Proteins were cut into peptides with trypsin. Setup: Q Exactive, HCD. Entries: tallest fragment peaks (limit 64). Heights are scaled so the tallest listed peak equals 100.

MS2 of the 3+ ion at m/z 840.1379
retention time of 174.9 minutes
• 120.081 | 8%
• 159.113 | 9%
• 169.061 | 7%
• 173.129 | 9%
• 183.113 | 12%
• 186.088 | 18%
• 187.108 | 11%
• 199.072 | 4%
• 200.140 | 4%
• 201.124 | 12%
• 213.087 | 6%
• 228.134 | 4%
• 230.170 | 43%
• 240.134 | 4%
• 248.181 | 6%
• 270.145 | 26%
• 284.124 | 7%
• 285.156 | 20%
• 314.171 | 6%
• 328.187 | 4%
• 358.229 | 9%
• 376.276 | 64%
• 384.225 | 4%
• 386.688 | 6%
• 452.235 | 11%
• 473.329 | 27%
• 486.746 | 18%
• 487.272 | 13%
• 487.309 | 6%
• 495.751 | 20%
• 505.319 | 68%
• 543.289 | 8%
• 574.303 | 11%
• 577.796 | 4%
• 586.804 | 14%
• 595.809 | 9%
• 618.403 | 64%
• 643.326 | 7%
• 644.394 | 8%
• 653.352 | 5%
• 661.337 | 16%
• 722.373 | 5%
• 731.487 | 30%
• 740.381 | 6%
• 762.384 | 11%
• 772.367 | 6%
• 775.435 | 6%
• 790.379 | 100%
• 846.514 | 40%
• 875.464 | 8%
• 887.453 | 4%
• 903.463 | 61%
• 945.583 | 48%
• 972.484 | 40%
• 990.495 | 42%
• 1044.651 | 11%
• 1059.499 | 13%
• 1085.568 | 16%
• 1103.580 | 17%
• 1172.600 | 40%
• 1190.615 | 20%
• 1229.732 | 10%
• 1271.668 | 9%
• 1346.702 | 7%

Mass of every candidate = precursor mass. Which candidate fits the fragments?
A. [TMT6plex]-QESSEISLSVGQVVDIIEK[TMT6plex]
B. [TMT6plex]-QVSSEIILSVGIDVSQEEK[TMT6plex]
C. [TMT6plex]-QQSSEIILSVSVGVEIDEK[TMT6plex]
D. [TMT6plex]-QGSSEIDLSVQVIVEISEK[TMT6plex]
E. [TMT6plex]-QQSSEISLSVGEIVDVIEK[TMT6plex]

[TMT6plex]-QESSEISLSVGQVVDIIEK[TMT6plex], listed as A. Matches (b and y ions) = 18 for A, 3 for B, 3 for C, 3 for D and 5 for E.

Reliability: confident
What each peak is: b5 = 790.38; y2 = 505.32; y1 = 376.28; y3 = 618.40; b6 = 903.46; y6 = 945.58; whole tag = 230.17; b7 = 990.50; b9-18 = 1172.60; b7-18 = 972.48; y5 = 846.51; y4 = 731.49; b9 = 1190.62; internal-VGQ = 285.16; internal-GQ = 186.09; b8 = 1103.58; b4 = 661.34; b8-18 = 1085.57; b2 = 487.27; internal-IS-18 = 183.11; internal-IS = 201.12; internal-SV = 187.11; a5 = 762.38; y7 = 1044.65; b3 = 574.30; y9 = 1229.73; b10-18 = 1271.67; b1 = 358.23; internal-SV-28 = 159.11; internal-IS-28 = 173.13; a6 = 875.46; b11 = 1346.70; b4-18 = 643.33; y2-18 = 487.31; b5-18 = 772.37; internal-VVD = 314.17; internal-QV = 228.13; internal-QV-28 = 200.14; internal-VDI = 328.19; internal-VGQV = 384.23